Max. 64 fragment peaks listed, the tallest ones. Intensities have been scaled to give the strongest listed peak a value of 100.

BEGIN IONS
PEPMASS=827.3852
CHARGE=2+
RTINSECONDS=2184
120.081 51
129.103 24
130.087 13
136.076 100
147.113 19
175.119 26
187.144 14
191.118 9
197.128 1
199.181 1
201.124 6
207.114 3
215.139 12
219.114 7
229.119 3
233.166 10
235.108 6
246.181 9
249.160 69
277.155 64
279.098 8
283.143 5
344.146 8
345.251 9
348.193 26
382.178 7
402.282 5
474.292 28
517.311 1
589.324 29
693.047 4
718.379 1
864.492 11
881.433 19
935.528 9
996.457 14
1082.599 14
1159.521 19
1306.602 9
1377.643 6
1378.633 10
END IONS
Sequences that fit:
1. IYAFYDYEN[Deamidated]EVVK [0.99]
Mods: deamidation on N9; Theoretical neutral mass: 1652.7610 Da; Explained intensity: 82%; Backbone bonds with an ion: 10 of 12; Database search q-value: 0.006; Taxon: Leishmania mexicana; Precursor neutral mass: 1652.756 Da; Residues the ladder does not order: I1-Y2, Y7-E8
Labelled peaks:
- 136.076: immonium Y
- 249.160: a2
- 277.155: b2
- 120.081: immonium F
- 589.324: y5
- 474.292: y4
- 348.193: b3
- 129.103: y1-H2O
- 881.433: y7
- 147.113: y1
- 1159.521: y9
- 996.457: y8
- 130.087: y1-NH3
- 191.118: AF-CO internal
- 1306.602: y10
- 345.251: y3
- 246.181: y2
- 279.098: YD internal
- 344.146: N[Deamidated]EV internal
- 219.114: AF internal
- 382.178: YAF internal
- 235.108: YA internal
- 1377.643: y11
- 201.124: EV-CO internal
- 229.119: EV internal
- 207.114: YA-CO internal

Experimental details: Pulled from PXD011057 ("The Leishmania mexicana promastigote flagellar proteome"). Sample origin: Leishmania mexicana MHOM/GT/2001/U1103. Experimental condition: run type: fraction series; time: promastigote stage; material: deflagellated cell bodies; extract: detergent-soluble (1% octylglucoside supernatant); fraction: gel slice 3. Digestion enzyme: trypsin. The instrument in this experiment was Q Exactive.